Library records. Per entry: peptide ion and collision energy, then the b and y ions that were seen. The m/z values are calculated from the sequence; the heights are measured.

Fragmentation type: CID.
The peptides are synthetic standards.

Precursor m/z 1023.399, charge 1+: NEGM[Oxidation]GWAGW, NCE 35
ion 301.114: 1 = b3
ion 333.156: 2 = y3
ion 448.150: 17 = b4
ion 505.171: 6 = b5
ion 519.235: 20 = y4
ion 576.257: 20 = y5
ion 691.250: 66 = b6
ion 723.292: 15 = y6
ion 762.288: 93 = b7
ion 780.313: 100 = y7
ion 819.309: 53 = b8
ion 909.356: 16 = y8

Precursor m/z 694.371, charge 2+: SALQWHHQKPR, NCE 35
ion 272.160: 35 = b3
ion 272.172: 35 = y2
ion 333.196: 1 = y5++
ion 400.219: 25 = b4
ion 400.267: 25 = y3
ion 430.712: 1 = b7++
ion 494.741: 12 = b8++
ion 494.765: 12 = y7++
ion 528.325: 32 = y4
ion 558.789: 20 = b9++
ion 558.794: 20 = y8++
ion 586.298: 13 = b5
ion 607.315: 2 = b10++
ion 615.336: 39 = y9++
ion 650.855: 17 = y10++
ion 665.384: 100 = y5
ion 723.357: 35 = b6
ion 802.443: 63 = y6
ion 860.416: 22 = b7
ion 988.475: 72 = b8
ion 988.522: 72 = y7
ion 1116.570: 46 = b9
ion 1116.581: 46 = y8
ion 1213.623: 6 = b10
ion 1229.665: 2 = y9

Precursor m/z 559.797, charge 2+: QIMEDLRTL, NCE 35
ion 233.150: 13 = y2
ion 242.150: 9 = b2
ion 309.184: 1 = y5++
ion 373.190: 8 = b3
ion 389.251: 37 = y3
ion 439.226: 32 = y7++
ion 443.726: 2 = b7++
ion 494.250: 100 = b8++
ion 495.768: 3 = y8++
ion 502.233: 36 = b4
ion 502.335: 36 = y4
ion 617.260: 44 = b5
ion 617.362: 44 = y5
ion 730.344: 3 = b6
ion 746.404: 28 = y6
ion 877.445: 35 = y7
ion 886.445: 4 = b7
ion 987.493: 3 = b8
ion 990.529: 1 = y8

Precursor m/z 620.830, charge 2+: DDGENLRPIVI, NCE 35
ion 231.061: 6 = b2
ion 231.170: 6 = y2
ion 288.083: 1 = b3
ion 299.208: 1 = y5++
ion 344.254: 1 = y3
ion 400.680: 1 = b7++
ion 412.771: 1 = y7++
ion 417.125: 2 = b4
ion 441.307: 25 = y4
ion 449.207: 1 = b8++
ion 477.293: 1 = y8++
ion 505.749: 13 = b9++
ion 505.803: 13 = y9++
ion 531.168: 2 = b5
ion 555.283: 100 = b10++
ion 563.317: 1 = y10++
ion 597.408: 17 = y5
ion 644.252: 7 = b6
ion 710.492: 4 = y6
ion 800.353: 39 = b7
ion 824.535: 7 = y7
ion 897.406: 1 = b8
ion 953.578: 1 = y8
ion 1010.490: 16 = b9
ion 1010.599: 16 = y9
ion 1109.559: 8 = b10
ion 1125.626: 1 = y10

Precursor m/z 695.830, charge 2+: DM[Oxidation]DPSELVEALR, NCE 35
ion 263.070: 18 = b2
ion 288.203: 11 = y2
ion 359.240: 22 = y3
ion 378.097: 36 = b3
ion 475.149: 2 = b4
ion 488.283: 70 = y4
ion 507.285: 7 = y9++
ion 562.181: 3 = b5
ion 564.798: 14 = y10++
ion 587.351: 38 = y5
ion 638.316: 11 = y11++
ion 691.224: 1 = b6
ion 700.435: 6 = y6
ion 804.308: 29 = b7
ion 829.478: 8 = y7
ion 903.376: 49 = b8
ion 916.510: 9 = y8
ion 1013.563: 100 = y9
ion 1032.419: 21 = b9
ion 1103.456: 10 = b10
ion 1128.589: 65 = y10
ion 1216.540: 25 = b11

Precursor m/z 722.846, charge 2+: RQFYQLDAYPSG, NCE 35
ion 260.124: 41 = y3
ion 285.167: 1 = b2
ion 418.724: 1 = b6++
ion 423.187: 11 = y4
ion 432.235: 1 = b3
ion 476.238: 1 = b7++
ion 494.225: 1 = y5
ion 511.756: 2 = b8++
ion 593.288: 12 = b9++
ion 595.299: 2 = b4
ion 609.251: 3 = y6
ion 641.814: 7 = b10++
ion 685.330: 8 = b11++
ion 836.441: 5 = b6
ion 850.394: 1 = y8
ion 951.468: 4 = b7
ion 1013.457: 1 = y9
ion 1022.505: 19 = b8
ion 1160.526: 1 = y10
ion 1185.569: 100 = b9

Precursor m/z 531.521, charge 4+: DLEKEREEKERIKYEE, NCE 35
ion 148.060: 1 = y1
ion 229.118: 28 = b2
ion 277.103: 3 = y2
ion 300.819: 1 = b7+++
ion 308.153: 1 = b5++
ion 322.835: 1 = y7+++
ion 341.176: 1 = y5++
ion 343.833: 1 = b8+++
ion 358.161: 6 = b3
ion 365.533: 1 = y8+++
ion 386.203: 7 = b6++
ion 386.531: 7 = b9+++
ion 408.547: 2 = y9+++
ion 419.227: 24 = y6++
ion 429.546: 3 = b10+++
ion 440.166: 7 = y3
ion 450.725: 7 = b7++
ion 451.561: 5 = y10+++
ion 481.579: 19 = b11+++
ion 483.748: 65 = y7++
ion 486.256: 22 = b4
ion 546.609: 60 = y12+++
ion 547.796: 33 = y8++
ion 561.972: 34 = b13+++
ion 568.261: 16 = y4
ion 579.293: 12 = b9++
ion 612.317: 15 = y9++
ion 615.298: 24 = b5
ion 616.327: 27 = b14+++
ion 659.341: 100 = b15+++
ion 670.016: 33 = y15+++
ion 676.838: 11 = y10++
ion 681.345: 11 = y5
ion 721.865: 3 = b11++
ion 754.889: 9 = y11++
ion 771.400: 1 = b6
ion 778.407: 4 = b12++
ion 819.410: 8 = y12++
ion 837.446: 2 = y6
ion 842.455: 9 = b13++
ion 883.458: 4 = y13++
ion 900.442: 3 = b7
ion 966.489: 1 = y7
ion 988.508: 1 = b15++
ion 1029.485: 1 = b8
ion 1094.584: 1 = y8
ion 1157.580: 1 = b9
ion 1286.622: 1 = b10

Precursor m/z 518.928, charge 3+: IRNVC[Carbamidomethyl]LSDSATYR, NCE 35
ion 175.119: 2 = y1
ion 220.119: 1 = y3++
ion 242.156: 1 = b4++
ion 270.192: 2 = b2
ion 299.153: 7 = y5++
ion 322.171: 25 = b5++
ion 338.182: 15 = y2
ion 356.667: 8 = y6++
ion 378.713: 81 = b6++
ion 384.235: 1 = b3
ion 400.183: 23 = y7++
ion 422.229: 83 = b7++
ion 439.230: 72 = y3
ion 456.725: 9 = y8++
ion 479.742: 100 = b8++
ion 483.304: 16 = b4
ion 510.267: 64 = y4
ion 523.258: 5 = b9++
ion 536.740: 11 = y9++
ion 558.777: 30 = b10++
ion 586.274: 1 = y10++
ion 597.299: 50 = y5
ion 609.301: 18 = b11++
ion 643.296: 25 = y11++
ion 643.334: 25 = b5
ion 690.832: 3 = b12++
ion 712.326: 55 = y6
ion 721.346: 2 = y12++
ion 756.419: 29 = b6
ion 799.358: 49 = y7
ion 843.451: 9 = b7
ion 912.442: 9 = y8
ion 958.477: 4 = b8
ion 1045.510: 1 = b9
ion 1072.473: 1 = y9
ion 1116.547: 1 = b10

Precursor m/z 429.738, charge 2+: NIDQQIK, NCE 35
ion 147.113: 18 = y1
ion 228.134: 19 = b2
ion 258.661: 2 = y4++
ion 260.197: 6 = y2
ion 343.161: 19 = b3
ion 372.716: 23 = y6++
ion 388.255: 5 = y3
ion 471.220: 3 = b4
ion 516.314: 17 = y4
ion 599.278: 3 = b5
ion 631.341: 100 = y5
ion 712.362: 24 = b6
ion 744.425: 5 = y6